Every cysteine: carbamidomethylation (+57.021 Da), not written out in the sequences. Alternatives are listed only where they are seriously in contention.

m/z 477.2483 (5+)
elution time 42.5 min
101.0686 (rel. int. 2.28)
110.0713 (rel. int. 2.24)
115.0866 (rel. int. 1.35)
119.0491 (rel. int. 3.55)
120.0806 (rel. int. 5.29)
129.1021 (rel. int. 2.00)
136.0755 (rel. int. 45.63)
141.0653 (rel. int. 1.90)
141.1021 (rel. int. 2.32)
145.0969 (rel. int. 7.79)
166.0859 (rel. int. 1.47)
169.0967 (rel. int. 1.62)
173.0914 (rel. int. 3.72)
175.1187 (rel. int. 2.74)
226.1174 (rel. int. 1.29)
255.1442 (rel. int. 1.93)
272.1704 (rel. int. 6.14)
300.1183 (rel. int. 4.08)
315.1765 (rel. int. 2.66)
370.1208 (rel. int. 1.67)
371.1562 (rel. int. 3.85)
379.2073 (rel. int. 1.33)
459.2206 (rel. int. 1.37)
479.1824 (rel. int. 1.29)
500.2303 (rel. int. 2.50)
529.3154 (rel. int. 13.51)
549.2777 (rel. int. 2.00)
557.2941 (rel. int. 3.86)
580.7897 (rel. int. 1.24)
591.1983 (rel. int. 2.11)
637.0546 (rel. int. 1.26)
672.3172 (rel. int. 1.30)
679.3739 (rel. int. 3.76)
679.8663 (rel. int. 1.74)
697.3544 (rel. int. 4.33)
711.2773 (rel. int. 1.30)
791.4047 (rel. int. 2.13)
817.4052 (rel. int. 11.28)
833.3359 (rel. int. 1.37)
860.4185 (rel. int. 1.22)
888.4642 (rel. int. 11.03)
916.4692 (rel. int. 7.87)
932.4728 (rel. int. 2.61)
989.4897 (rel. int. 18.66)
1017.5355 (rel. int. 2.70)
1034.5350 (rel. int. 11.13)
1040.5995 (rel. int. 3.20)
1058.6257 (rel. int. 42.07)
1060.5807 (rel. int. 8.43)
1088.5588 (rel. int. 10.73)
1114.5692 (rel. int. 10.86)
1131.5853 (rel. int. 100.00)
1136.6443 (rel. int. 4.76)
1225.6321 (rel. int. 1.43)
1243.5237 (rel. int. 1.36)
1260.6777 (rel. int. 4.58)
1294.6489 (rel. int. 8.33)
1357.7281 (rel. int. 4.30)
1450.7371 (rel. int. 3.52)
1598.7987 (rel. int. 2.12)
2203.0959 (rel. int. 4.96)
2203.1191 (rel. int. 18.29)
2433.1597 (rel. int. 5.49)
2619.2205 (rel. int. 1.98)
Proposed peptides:
1) TAPQHHLFGVYPSRLENYPR (0.99)
PTMs: none
Mass error: +0.9 ppm
Cleavages seen: 11 of 19
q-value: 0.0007
Organism: Mus musculus
Order not fixed by the main ion series: T1-A2, P3-H6, L7-F8, S13-R14, L15-E16, N17-Y18
Ion assignments: H immonium = 110.0713; F immonium = 120.0806; Y immonium = 136.0755; internal-AP-CO = 141.1021; a2 = 145.0969; internal-AP = 169.0967; b2 = 173.0914; y1 = 175.1187; internal-PQ = 226.1174; y2-NH3 = 255.1442; y2 = 272.1704; y4 = 549.2777; y9-H2O++ = 557.2941; b6 = 672.3172; y6 = 791.4047; b8 = 932.4728; b9 = 989.4897; y8 = 1034.5350; b10 = 1088.5588; y9-NH3 = 1114.5692; y9 = 1131.5853; y10 = 1294.6489; y12 = 1450.7371

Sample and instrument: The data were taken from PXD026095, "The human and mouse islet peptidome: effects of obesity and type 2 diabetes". The study's record names Homo sapiens and Mus musculus. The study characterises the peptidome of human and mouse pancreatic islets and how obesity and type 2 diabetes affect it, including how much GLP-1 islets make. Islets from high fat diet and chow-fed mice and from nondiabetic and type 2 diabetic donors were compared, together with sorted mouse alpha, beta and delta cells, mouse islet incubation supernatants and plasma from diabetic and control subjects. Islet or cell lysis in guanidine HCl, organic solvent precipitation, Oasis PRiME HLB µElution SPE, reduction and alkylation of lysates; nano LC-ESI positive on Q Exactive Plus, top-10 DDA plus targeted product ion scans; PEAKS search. No protease step here; the peptides were measured undigested.